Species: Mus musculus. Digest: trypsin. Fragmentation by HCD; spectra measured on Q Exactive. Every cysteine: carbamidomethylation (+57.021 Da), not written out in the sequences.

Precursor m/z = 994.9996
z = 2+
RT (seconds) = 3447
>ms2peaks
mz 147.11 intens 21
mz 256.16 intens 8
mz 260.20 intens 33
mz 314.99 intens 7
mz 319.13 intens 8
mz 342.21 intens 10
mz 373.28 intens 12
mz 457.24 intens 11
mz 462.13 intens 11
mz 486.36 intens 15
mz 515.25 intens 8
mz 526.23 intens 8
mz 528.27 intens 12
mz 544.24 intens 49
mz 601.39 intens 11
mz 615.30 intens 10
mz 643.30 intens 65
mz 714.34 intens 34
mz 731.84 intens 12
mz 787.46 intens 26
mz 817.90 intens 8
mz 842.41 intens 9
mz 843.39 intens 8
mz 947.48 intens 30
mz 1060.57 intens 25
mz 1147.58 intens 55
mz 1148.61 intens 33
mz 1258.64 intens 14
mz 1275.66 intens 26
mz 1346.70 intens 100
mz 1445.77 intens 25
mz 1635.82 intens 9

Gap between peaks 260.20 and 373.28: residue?
The distance between the peaks is 113.08, which fits the residue mass of leucine or isoleucine (L/I), 113.08.

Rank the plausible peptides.
1. ADDK[+114.0429]VAQSLCGEDLIIK (99%)

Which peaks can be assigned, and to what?
| m/z | ion |
|---|---|
| 147.11 | y1 |
| 260.20 | y2 |
| 373.28 | y3 |
| 486.36 | y4 |
| 601.39 | y5 |
| 787.46 | y7 |
| 947.48 | y8 |
| 1060.57 | y9 |
| 1147.58 | y10 |
| 1275.66 | y11 |
| 1346.70 | y12 |
| 1445.77 | y13 |
| 544.24 | b4 |
| 643.30 | b5 |
| 714.34 | b6 |
| 842.41 | b7 |
| 1258.64 | y11-17 |
| 526.23 | b4-18 |
| 342.21 | internal-K[+114.0429]V |
| 457.24 | internal-DK[+114.0429]V |
| 462.13 | internal-CGED |
| 528.27 | internal-DK[+114.0429]VA |

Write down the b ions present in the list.
b4, b5, b6 and b7.

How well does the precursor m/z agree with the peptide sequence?
With a calculated m/z of 995.0015, the error comes to -1.9 ppm.

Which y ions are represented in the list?
y1, y2, y3, y4, y5, y7, y8, y9, y10, y11, y12 and y13.

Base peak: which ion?
m/z 1346.70: y12, the last 12 residues (AQSLCGEDLIIK), charge 1+.